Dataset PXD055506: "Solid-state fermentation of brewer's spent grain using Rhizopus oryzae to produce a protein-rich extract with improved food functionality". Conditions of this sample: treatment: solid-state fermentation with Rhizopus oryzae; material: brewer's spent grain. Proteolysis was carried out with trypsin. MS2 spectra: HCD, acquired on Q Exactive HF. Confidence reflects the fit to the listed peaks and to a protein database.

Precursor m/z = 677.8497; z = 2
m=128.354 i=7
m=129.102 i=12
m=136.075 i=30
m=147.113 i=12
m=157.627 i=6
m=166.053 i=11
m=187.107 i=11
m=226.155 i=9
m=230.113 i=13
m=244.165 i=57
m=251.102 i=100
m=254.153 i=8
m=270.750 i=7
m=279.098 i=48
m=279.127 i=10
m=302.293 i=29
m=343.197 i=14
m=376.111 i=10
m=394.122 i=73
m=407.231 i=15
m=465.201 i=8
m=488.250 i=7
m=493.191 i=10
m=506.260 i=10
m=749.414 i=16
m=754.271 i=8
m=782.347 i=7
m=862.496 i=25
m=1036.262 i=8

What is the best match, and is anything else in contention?
DYDVISAALYPK
Reliability: high

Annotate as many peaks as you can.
{"y1": 147.113, "y2": 244.165, "y3": 407.231, "y7": 749.414, "y8": 862.496, "b2": 279.098, "b3": 394.122, "b4": 493.191, "y1-H2O": 129.102, "y2-H2O": 226.155, "b3-H2O": 376.111, "a2": 251.102, "int SAA": 230.113, "int ISAA": 343.197, "imm(Y)": 136.075}

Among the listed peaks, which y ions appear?
y1, y2, y3, y7 and y8.

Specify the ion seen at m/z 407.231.
The m/z 407.231 peak is y3, meaning the last 3 residues (YPK), charge 1+.